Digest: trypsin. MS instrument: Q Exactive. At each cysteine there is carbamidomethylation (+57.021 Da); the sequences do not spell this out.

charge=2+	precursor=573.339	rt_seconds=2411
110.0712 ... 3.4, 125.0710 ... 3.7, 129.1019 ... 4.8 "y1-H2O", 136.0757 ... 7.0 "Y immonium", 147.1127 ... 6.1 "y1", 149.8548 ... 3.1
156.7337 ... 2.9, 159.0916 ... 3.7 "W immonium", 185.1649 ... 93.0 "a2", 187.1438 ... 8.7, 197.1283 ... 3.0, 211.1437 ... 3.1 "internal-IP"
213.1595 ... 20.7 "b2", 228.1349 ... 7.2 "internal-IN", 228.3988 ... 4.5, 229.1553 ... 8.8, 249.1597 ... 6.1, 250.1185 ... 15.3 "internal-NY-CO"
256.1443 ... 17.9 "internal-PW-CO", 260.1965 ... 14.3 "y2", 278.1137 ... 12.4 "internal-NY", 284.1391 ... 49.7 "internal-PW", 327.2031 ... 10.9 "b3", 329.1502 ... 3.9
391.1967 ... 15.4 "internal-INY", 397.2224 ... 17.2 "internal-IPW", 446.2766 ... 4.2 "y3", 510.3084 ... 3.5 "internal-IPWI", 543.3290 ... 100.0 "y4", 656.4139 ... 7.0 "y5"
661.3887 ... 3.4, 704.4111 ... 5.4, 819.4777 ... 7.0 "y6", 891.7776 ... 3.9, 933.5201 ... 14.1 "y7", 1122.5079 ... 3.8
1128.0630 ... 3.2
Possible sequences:
  VINYIPWIK (99%)
Modified residues: none; Chemical formula: C58H88N12O12; Theoretical neutral mass: 1144.6645 Da; Bonds covered: 7 of 8; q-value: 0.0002